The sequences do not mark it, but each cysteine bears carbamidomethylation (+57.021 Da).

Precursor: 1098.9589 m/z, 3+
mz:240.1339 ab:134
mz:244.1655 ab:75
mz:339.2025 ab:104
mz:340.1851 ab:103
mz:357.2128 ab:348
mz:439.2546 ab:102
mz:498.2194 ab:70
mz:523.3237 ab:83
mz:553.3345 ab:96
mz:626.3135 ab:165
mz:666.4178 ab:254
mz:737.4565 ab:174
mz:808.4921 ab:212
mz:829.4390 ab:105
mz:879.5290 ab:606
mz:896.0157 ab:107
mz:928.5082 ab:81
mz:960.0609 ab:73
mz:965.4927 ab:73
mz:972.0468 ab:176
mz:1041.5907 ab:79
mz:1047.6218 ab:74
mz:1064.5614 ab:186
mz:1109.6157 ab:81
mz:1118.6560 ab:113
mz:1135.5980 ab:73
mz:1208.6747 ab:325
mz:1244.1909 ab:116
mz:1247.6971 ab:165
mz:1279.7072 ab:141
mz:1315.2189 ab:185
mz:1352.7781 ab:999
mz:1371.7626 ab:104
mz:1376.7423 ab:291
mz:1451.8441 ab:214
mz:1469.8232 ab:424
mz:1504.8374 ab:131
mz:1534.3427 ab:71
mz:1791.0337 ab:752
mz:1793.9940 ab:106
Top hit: KVEPVIAAAPAAEEKPEIVPTLLVAEEQKPK
Conf.: near certain
Mods: none
Elemental formula: C150H252N36O46
Theoretical neutral mass: 3293.8486 Da
Error: +1.9 ppm
Explained intensity: 93%
Bonds covered: 18 of 30
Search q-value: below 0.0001
Organism: Nasonia vitripennis
Order not fixed by the main ion series: K1-V2, P4-V5, P10-A11, P16-I18, P20-L22, A25-K29, P30-K31
Ion assignments: 240.1339 = internal-AAP; 244.1655 = y2; 339.2025 = b3-H2O; 340.1851 = b3-NH3; 357.2128 = b3; 439.2546 = internal-EPVI; 498.2194 = internal-PAAEE; 523.3237 = internal-PVIAAA; 553.3345 = b5; 626.3135 = internal-PAAEEK; 666.4178 = b6; 737.4565 = b7; 808.4921 = b8; 829.4390 = y7; 879.5290 = b9; 896.0157 = y16 2+; 928.5082 = y8; 960.0609 = y17 2+; 972.0468 = b19 2+; 1041.5907 = y9; 1047.6218 = b11; 1118.6560 = b12; 1208.6747 = y22 2+; 1244.1909 = y23 2+; 1247.6971 = b13; 1279.7072 = y24 2+; 1315.2189 = y25 2+; 1352.7781 = y12; 1371.7626 = y26 2+; 1376.7423 = b14; 1451.8441 = y13; 1469.8232 = y28 2+; 1504.8374 = b15; 1534.3427 = y29 2+; 1791.0337 = y16

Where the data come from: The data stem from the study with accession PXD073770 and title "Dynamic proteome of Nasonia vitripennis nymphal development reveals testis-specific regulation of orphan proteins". The biological source of the sample is Nasonia vitripennis. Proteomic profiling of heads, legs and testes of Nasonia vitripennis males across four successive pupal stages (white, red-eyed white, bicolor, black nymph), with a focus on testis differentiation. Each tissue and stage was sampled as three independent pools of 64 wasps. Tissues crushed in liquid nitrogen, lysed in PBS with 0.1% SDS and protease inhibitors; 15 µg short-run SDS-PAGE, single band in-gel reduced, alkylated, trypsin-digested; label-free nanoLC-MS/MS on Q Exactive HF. Protease: trypsin. Acquired on Q Exactive HF.